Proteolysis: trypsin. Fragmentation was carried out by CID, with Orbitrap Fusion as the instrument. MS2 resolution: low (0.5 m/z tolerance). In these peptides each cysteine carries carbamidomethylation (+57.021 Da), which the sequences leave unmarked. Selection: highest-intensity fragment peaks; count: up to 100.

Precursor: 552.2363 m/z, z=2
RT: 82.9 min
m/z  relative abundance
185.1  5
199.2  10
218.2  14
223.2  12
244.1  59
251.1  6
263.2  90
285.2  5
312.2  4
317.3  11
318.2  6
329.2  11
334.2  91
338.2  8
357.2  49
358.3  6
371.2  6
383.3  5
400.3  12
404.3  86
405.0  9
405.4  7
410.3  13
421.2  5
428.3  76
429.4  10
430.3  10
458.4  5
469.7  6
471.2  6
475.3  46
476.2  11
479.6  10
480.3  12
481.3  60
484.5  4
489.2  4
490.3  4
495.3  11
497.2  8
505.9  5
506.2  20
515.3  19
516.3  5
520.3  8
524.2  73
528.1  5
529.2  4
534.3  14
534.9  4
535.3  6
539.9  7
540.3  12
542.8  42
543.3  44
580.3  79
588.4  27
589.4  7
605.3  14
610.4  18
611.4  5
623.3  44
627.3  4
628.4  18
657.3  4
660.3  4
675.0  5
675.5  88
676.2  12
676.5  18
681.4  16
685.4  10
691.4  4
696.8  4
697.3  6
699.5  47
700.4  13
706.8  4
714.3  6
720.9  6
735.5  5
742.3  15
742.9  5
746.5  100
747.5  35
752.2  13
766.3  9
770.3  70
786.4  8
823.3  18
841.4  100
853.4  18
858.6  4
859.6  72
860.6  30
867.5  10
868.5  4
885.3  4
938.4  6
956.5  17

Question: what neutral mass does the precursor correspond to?
First m/z − 1.00728, then × 2: 1102.458 Da.

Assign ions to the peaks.
y2 +PF at 263.2; y3 +A at 334.2; y4 +M[Oxidation] at 481.3; y5 +V at 580.3; y7 +GE at 766.3; y8 +S at 853.4; b2 +SY at 251.1; b3 +S at 338.2; b5 +GE at 524.2; b6 +V at 623.3; b7 +M[Oxidation] at 770.3; b8 +A at 841.4; b9 +P at 938.4; y6-H2O at 691.4; b5-H2O at 506.2; b6-H2O at 605.3; b7-H2O at 752.2; b8-H2O at 823.3; a2 at 223.2; a7 at 742.3; precursor-H2O^2 at 543.3

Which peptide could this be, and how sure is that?
SYSGEVM[Oxidation]APF 0.99

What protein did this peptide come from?
Uncharacterized protein (AB1Y20_023070, A0AB34JC28), residues 248 to 257.

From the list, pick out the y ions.
y2, y3, y4, y5, y7 and y8.

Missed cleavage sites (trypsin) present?
It has none.

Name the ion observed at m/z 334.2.
The ion at m/z 334.2 is y3, corresponding to the last 3 residues (APF), charge 1+.